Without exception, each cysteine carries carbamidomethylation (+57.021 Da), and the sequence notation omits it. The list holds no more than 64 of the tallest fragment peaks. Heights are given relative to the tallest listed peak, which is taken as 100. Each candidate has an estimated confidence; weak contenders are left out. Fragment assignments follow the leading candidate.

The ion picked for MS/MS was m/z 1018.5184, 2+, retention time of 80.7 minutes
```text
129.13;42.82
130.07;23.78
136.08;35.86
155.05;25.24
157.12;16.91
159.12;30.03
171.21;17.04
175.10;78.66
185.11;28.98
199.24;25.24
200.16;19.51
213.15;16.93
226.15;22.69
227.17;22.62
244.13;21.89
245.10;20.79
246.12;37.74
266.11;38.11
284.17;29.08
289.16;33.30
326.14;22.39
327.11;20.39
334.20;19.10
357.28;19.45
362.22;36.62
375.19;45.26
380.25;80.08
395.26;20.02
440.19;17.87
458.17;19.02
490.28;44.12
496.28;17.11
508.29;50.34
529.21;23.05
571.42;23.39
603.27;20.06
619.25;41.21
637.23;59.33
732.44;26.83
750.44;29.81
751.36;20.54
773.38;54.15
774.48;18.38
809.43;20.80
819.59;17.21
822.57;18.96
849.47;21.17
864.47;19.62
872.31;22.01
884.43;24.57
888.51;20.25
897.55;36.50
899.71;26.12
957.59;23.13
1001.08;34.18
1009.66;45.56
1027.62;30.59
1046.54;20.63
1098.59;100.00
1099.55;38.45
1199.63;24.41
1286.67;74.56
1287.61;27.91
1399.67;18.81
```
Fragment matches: y(1) +R (175.10), y(2) +A (246.12), y(3) +E (375.19), y(5) +ID (603.27), y(7) +AV (773.38), y(8) +D (888.51), y(10) +PL (1098.59), y(11) +T (1199.63), y(12) +S (1286.67), y(13) +I (1399.67), y(16) 2+ +HQE (897.55), b(3) +ELH (380.25), b(4) +Q (508.29), b(5) +E (637.23), b(6) +I (750.44), y(1)-H2O (157.12), y(3)-H2O (357.28), b(2)-NH3 (226.15), b(3)-H2O (362.22), b(5)-H2O (619.25), b(6)-H2O (732.44), a(7) (809.43), y(4) or b(4)-H2O (490.28), precursor-H2O 2+ (1009.66), y(7) iso1 (774.48), y(10) iso1 (1099.55), y(12) iso1 (1287.61)
Peptide call: ELHQEISTPLDAVIDEAR
Match confidence: 99%
Modifications: none; Chemical formula: C87H142N24O32; Error: +0.0 ppm; Intensity explained: 55%; Backbone bonds with an ion: 13 of 17; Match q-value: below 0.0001; From protein: Mucin (MSMEI_4295, I7GC30); Organism: Mycolicibacterium smegmatis

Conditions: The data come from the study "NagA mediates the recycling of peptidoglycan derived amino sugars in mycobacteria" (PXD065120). This sample is of Mycolicibacterium smegmatis origin. Conditions of this sample: material: whole cells; medium: Middlebrook 7H9; time: mid-exponential phase (OD600 0.8); genotype: nagA deletion mutant. Protein digestion was performed with trypsin. Which instrument? Orbitrap Fusion. Fragments were measured at unit resolution, so match them within 0.5 m/z.